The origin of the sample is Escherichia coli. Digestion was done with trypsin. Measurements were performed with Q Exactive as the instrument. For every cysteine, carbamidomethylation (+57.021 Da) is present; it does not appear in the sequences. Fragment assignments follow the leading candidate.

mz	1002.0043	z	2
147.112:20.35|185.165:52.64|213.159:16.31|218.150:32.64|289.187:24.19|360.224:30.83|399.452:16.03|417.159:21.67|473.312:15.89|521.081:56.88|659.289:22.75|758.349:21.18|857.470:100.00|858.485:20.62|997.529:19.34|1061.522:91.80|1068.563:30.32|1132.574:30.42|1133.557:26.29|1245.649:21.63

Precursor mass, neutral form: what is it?
First m/z − 1.00728, then × 2: 2001.994 Da.

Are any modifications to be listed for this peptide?
Yes. To be listed: oxidation on M11.

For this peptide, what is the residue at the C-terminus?
Lysine, K.

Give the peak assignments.
y1 +K	147.112
y2 +A	218.150
y3 +A	289.187
y4 +A	360.224
y5 +L	473.312
y9	857.470
y11 +GM(+15.99)	1061.522
y12 +A	1132.574
y13 +L	1245.649
b2 +LV	213.159
b7	758.349
y11-CH4SO	997.529
y12-CH4SO	1068.563
a2	185.165
int TDEA	417.159

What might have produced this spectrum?
LVTDEAELAGM(+15.99)PESALAAAK
Confidence in the match: 99%

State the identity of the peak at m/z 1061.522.
Assignment for m/z 1061.522: y11, i.e. the last 11 residues (GMPESALAAAK), charge 1+.

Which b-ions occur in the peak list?
b2 and b7.

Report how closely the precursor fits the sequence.
The calculated m/z is 1002.0037, so the error is +0.6 ppm.

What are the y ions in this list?
y1, y2, y3, y4, y5, y9, y11, y12 and y13.